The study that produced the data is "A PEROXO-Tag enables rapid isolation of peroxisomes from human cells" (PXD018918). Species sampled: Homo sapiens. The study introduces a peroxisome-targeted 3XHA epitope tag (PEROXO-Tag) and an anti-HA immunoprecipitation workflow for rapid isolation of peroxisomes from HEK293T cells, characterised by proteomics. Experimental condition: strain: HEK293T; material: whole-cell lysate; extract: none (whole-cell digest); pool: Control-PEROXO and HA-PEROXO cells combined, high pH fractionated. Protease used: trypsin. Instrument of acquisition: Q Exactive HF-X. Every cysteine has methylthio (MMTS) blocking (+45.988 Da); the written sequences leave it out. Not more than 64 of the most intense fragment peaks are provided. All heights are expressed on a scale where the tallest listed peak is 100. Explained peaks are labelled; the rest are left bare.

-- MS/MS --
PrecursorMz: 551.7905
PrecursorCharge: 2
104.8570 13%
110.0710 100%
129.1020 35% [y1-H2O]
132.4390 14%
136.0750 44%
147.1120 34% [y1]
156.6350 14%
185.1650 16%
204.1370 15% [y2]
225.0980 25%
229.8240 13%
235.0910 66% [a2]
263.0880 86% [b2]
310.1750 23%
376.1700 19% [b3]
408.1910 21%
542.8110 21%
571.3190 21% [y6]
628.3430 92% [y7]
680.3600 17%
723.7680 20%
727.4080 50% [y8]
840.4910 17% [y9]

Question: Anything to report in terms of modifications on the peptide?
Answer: No, none to report.

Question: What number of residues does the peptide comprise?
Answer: It has 11 residues.

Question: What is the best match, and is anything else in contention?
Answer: ICIVGPNGVGK, 0.99